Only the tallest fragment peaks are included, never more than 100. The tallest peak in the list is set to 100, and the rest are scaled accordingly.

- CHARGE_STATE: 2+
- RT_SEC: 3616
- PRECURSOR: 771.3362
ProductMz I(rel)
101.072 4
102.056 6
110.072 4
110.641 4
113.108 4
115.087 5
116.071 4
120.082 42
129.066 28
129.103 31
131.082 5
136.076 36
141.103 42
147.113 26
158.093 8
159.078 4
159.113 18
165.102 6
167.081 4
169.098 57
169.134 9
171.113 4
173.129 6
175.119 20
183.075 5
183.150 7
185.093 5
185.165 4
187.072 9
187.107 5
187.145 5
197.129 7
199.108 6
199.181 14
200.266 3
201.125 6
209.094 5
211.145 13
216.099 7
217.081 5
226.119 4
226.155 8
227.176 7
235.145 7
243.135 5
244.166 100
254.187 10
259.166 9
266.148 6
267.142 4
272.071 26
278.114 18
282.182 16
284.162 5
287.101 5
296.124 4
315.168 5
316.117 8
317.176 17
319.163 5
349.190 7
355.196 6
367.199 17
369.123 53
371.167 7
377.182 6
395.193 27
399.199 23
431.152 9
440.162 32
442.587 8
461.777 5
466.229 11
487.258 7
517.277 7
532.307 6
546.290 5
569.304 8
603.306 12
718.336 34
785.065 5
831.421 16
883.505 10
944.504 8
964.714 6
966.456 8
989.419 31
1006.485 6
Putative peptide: [-17.0265]-QC[+57.0215]PAIADEWEDPK
Match probability: 0.98
Monoisotopic mass: 1540.6504 Da
Precursor error: +4.8 ppm
Intensity explained: 30%
Bonds covered: 6 of 12
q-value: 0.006
Protein: Phosphoenolpyruvate carboxykinase [GTP] (pckG, A0AA87NJW4)
Position in protein: 394-406
Measured neutral mass: 1540.658 Da
Matched peaks:
* 101.072 = immonium Q
* 102.056 = immonium E
* 129.103 = y1-H2O
* 147.113 = y1
* 226.155 = y2-H2O
* 244.166 = y2
* 272.071 = b2
* 282.182 = internal PAI
* 316.117 = internal ADE
* 369.123 = b3
* 440.162 = b4
* 989.419 = y8

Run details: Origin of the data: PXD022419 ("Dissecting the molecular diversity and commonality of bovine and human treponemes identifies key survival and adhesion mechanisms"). Sample conditions: organism: Treponema sp. T19; material: cell pellet. Protein digestion was performed with trypsin. The instrument was Q Exactive.